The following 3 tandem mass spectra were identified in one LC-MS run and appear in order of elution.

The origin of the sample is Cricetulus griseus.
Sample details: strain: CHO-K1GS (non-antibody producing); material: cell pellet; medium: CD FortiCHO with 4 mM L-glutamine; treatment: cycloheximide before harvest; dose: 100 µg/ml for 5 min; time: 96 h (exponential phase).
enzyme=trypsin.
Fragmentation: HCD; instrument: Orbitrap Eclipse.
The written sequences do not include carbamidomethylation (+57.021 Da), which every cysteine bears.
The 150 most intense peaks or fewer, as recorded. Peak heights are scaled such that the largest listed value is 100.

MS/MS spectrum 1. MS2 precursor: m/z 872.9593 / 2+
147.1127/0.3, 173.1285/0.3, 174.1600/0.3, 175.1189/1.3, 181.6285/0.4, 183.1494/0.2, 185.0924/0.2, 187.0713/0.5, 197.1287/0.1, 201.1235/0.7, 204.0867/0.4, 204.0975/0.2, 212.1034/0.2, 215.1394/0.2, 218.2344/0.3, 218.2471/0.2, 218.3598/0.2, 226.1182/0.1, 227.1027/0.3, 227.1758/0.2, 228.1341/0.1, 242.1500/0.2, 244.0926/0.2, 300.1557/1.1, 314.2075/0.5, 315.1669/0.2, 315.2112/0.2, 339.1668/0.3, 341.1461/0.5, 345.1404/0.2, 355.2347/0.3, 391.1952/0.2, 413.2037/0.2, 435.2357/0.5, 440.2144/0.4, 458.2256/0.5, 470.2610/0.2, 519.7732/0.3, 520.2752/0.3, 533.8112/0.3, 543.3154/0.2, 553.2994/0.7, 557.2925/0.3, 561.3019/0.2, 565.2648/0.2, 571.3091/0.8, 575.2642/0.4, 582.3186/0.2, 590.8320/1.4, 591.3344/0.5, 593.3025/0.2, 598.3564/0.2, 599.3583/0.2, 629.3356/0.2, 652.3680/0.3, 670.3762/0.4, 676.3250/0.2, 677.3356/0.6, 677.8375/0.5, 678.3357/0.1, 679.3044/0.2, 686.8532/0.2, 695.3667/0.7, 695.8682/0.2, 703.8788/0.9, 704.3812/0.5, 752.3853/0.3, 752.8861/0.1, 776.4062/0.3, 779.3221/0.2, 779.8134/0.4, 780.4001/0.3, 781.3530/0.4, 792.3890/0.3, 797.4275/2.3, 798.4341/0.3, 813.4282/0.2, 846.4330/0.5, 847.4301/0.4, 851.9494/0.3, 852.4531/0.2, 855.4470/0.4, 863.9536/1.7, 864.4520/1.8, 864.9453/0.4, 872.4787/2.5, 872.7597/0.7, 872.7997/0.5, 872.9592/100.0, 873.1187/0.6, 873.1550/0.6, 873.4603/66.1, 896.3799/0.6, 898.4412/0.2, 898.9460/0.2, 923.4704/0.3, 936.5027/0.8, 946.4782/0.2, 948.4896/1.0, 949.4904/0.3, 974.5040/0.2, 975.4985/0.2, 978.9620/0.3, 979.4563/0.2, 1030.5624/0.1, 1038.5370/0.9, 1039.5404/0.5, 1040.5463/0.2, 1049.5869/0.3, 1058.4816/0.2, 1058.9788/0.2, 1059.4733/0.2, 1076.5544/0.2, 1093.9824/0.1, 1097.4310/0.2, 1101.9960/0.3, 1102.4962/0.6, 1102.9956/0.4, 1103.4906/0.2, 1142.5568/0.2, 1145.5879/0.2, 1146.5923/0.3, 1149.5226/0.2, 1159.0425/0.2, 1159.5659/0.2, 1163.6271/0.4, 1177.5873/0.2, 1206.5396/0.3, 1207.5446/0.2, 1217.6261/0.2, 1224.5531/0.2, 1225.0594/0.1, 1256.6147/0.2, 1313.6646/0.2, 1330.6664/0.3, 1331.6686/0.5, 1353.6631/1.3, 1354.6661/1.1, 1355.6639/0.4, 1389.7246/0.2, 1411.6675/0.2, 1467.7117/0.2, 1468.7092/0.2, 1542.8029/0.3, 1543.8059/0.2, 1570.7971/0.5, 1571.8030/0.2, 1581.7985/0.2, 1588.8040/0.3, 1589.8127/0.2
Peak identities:
173.1285  int. LS-CO
175.1189  y1
197.1287  a2
201.1235  int. LS
212.1034  int. NP
227.1027  int. PE
228.1341  int. LN
244.0926  int. EN
315.1669  int. GGLS
339.1668  b3
341.1461  int. NPE
533.8112  y11++
565.2648  b5
582.3186  y12-NH3++
590.8320  y12++
591.3344  y12++ isotope
677.3356  b14-NH3++
677.8375  b14-NH3++ isotope
678.3357  b14-NH3++ 2nd isotope
679.3044  b6
695.3667  y14-NH3++
695.8682  y14-NH3++ isotope
703.8788  y14++
704.3812  y14++ isotope
752.3853  y15-NH3++
752.8861  y15-NH3++ isotope
780.4001  y9-NH3
792.3890  b7
797.4275  y9
798.4341  y9 isotope
863.9536  p-H2O++
864.4520  p-H2O++ isotope
872.9592  p++
873.4603  p++ isotope
936.5027  y10-NH3
948.4896  b8
949.4904  b8 isotope
1049.5869  y11-NH3
1142.5568  b11-NH3
1163.6271  y12-NH3
1313.6646  b13
1353.6631  b14-NH3
1354.6661  b14-NH3 isotope
1355.6639  b14-NH3 2nd isotope
1389.7246  y14-NH3
1542.8029  a16
1543.8059  a16 isotope
1570.7971  b16
1571.8030  b16 isotope
First choice: [Gln->pyro-Glu]-QLNPENIRPGGPGGLSR - high
Matched intensity: 85%
Measured neutral mass: 1743.904 Da

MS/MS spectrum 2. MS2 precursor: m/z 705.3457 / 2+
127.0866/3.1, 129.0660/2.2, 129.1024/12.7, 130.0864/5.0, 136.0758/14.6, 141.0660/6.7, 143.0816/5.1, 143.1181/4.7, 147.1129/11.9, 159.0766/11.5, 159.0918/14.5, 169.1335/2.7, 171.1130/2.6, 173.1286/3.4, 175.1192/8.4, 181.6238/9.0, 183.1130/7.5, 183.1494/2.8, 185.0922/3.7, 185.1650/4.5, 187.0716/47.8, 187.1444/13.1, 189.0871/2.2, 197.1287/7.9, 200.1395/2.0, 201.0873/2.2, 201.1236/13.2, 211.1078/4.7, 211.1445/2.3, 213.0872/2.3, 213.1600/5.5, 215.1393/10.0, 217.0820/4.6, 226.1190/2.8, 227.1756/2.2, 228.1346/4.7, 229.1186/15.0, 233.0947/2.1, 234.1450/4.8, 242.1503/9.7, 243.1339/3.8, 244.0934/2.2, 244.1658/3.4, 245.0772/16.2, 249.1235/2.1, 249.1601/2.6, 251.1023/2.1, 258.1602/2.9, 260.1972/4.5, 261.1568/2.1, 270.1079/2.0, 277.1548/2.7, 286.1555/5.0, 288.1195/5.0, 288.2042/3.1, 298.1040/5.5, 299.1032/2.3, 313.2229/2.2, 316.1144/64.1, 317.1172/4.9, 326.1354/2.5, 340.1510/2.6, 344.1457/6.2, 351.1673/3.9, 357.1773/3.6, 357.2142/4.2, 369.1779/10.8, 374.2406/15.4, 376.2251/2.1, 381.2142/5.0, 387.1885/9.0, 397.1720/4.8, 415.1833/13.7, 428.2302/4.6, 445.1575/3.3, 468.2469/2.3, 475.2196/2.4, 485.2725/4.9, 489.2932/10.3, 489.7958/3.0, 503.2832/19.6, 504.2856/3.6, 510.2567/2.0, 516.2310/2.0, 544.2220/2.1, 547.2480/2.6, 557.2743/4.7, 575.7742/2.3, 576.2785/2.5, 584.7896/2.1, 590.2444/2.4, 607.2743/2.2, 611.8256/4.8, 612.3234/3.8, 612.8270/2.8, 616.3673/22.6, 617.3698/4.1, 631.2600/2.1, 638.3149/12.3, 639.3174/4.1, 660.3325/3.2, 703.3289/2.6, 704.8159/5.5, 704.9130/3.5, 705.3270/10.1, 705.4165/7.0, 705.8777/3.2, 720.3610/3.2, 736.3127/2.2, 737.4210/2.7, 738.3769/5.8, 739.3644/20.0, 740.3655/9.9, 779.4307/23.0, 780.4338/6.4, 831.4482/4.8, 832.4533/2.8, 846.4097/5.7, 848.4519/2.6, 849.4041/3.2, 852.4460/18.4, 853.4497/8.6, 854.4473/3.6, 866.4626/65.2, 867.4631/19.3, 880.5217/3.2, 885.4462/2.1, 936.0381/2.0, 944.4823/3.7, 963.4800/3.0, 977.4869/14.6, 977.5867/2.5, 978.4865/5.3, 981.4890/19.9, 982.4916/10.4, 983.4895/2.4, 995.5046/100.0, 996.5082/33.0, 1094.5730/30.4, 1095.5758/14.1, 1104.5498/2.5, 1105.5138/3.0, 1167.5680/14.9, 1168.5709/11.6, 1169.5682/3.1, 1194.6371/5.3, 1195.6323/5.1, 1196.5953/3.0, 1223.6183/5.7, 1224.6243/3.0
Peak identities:
129.1024  y1-H2O
130.0864  y1-NH3
136.0758  imm. Y
147.1129  y1
159.0766  a2
187.0716  b2
189.0871  int. ES-CO
200.1395  int. NL-CO
201.1236  int. EV-CO
211.1078  int. EV-H2O
215.1393  int. LE-CO
217.0820  int. ES
228.1346  int. NL
229.1186  int. EV
233.0947  int. SY-H2O
243.1339  int. LE
244.0934  int. EN
245.0772  int. DE
249.1601  int. YL-CO
251.1023  int. SY
260.1972  y2
277.1548  int. YL
288.1195  a3
298.1040  b3-H2O
316.1144  b3
317.1172  b3 isotope
326.1354  int. DEV-H2O
344.1457  int. DEV
357.1773  int. LEN
357.2142  y3-NH3
374.2406  y3
381.2142  y6-H2O++
387.1885  a4
397.1720  b4-H2O
415.1833  b4
485.2725  y4-H2O
503.2832  y4
504.2856  y4 isotope
516.2310  a5
544.2220  b5
616.3673  y5
617.3698  y5 isotope
631.2600  b6
779.4307  y6
780.4338  y6 isotope
848.4519  y7-H2O
866.4626  y7
867.4631  y7 isotope
977.4869  y8-H2O
978.4865  y8-H2O isotope
995.5046  y8
996.5082  y8 isotope
1094.5730  y9
1095.5758  y9 isotope
1223.6183  y10
1224.6243  y10 isotope
First choice: ADEVESYLENLK - high
Matched intensity: 60%
Protein match: Transmembrane protein 87A (Tmem87a, A0A8C2LJ03)
Measured neutral mass: 1408.677 Da
Likely co-fragmented peptide: AAVWEITGAEFSK, 2+, precursor 704.86. Ions: b2 143.0816, y2 234.1450, b3 242.1503, b4 428.2302, y4 510.2567, b5 557.2743, y6 638.3149, y7 739.3644, y8 852.4460, y9 981.4890, y10 1167.5680

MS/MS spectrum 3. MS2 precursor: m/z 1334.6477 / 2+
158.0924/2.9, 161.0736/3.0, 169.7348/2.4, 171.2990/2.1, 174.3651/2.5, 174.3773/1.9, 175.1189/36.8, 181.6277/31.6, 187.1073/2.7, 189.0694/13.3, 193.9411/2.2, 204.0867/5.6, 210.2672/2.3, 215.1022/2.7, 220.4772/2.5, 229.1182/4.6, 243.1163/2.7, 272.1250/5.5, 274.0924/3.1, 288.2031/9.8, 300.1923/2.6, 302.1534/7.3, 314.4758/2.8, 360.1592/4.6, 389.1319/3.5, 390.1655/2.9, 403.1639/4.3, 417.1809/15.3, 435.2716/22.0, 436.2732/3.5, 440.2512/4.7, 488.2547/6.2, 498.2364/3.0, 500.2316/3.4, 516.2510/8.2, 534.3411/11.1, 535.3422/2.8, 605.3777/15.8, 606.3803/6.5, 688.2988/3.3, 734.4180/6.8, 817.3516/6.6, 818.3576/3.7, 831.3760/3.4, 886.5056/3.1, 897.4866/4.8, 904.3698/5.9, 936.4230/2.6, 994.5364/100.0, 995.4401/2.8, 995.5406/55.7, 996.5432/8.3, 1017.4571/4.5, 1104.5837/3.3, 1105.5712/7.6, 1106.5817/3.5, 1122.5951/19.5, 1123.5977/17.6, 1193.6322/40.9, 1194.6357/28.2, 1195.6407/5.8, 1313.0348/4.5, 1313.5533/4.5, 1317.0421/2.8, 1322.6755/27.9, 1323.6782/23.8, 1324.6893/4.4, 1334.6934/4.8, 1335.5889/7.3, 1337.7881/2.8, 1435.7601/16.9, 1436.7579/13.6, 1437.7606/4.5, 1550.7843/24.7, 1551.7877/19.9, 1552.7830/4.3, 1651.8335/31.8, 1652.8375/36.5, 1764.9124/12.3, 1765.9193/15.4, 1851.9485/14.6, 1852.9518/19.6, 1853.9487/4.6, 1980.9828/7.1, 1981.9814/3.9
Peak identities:
158.0924  y1-NH3
161.0736  a2
175.1189  y1
187.1073  int. DV-CO
189.0694  b2
215.1022  int. DV
229.1182  int. LD
272.1250  int. DVG
288.2031  y2
302.1534  b3
360.1592  int. MLD
389.1319  int. GDES
390.1655  int. PYE
417.1809  b4
435.2716  y3
436.2732  y3 isotope
488.2547  a5
498.2364  b5-H2O
516.2510  b5
534.3411  y4
535.3422  y4 isotope
605.3777  y5
606.3803  y5 isotope
688.2988  b7
734.4180  y6
897.4866  y7
904.3698  b9
994.5364  y8
995.5406  y8 isotope
996.5432  y8 2nd isotope
1017.4571  b10
1104.5837  y9-H2O
1105.5712  y9-NH3
1106.5817  y9-NH3 isotope
1122.5951  y9
1123.5977  y9 isotope
1193.6322  y10
1194.6357  y10 isotope
1195.6407  y10 2nd isotope
1322.6755  y11
1323.6782  y11 isotope
1324.6893  y11 2nd isotope
1435.7601  y12
1436.7579  y12 isotope
1437.7606  y12 2nd isotope
1550.7843  y13
1551.7877  y13 isotope
1552.7830  y13 2nd isotope
1651.8335  y14
1652.8375  y14 isotope
1764.9124  y15
1765.9193  y15 isotope
1851.9485  y16
1852.9518  y16 isotope
1853.9487  y16 2nd isotope
1980.9828  y17
1981.9814  y17 isotope
First choice: GMLDVGDESLTDLEAQPYEAVFLR - high
Matched intensity: 86%
Measured neutral mass: 2667.281 Da